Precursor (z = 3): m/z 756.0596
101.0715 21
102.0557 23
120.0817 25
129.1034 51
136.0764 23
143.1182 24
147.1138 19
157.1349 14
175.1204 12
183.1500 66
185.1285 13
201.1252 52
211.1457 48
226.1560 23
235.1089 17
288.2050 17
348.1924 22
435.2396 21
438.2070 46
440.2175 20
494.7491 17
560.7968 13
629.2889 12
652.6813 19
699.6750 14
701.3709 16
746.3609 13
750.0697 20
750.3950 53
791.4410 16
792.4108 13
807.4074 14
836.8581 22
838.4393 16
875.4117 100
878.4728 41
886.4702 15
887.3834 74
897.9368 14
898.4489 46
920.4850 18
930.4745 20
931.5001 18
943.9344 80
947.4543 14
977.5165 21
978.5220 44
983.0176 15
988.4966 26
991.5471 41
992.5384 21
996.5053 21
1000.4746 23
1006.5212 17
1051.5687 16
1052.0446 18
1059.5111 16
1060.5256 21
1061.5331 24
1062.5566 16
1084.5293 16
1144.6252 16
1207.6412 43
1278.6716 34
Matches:
* QRNFAEEIASELSYRPVEK, 0.99
Formula: C99H156N28O33
Calculated monoisotopic mass: 2265.1390 Da
Precursor error: +7.9 ppm
Cleavages seen: 10 of 18
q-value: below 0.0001
Labelled peaks: 101.0715 a1; 102.0557 immonium E; 120.0817 immonium F; 129.1034 y1-H2O; 136.0764 immonium Y; 147.1138 y1; 438.2070 b7^2; 494.7491 b8^2; 560.7968 y9^2; 629.2889 b11-H2O^2; 746.3609 b6; 791.4410 y6; 875.4117 b7; 878.4728 y7; 897.9368 b15^2; 988.4966 b8; 991.5471 y8; 1059.5111 b9; 1060.5256 b18^2; 1207.6412 y10; 1278.6716 y11

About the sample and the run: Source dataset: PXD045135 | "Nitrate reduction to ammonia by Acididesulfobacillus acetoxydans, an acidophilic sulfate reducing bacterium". Taxonomy: Acididesulfobacillus acetoxydans. Experimental condition: strain: DSM 29876; material: cells; medium: anoxic basal medium with glycerol and yeast extract; time: mid-exponential phase; treatment: nitrate as electron acceptor (20 mM nitrate). The proteins underwent trypsin digestion. The spectra come from Orbitrap Exploris 480, and fragmentation was by HCD.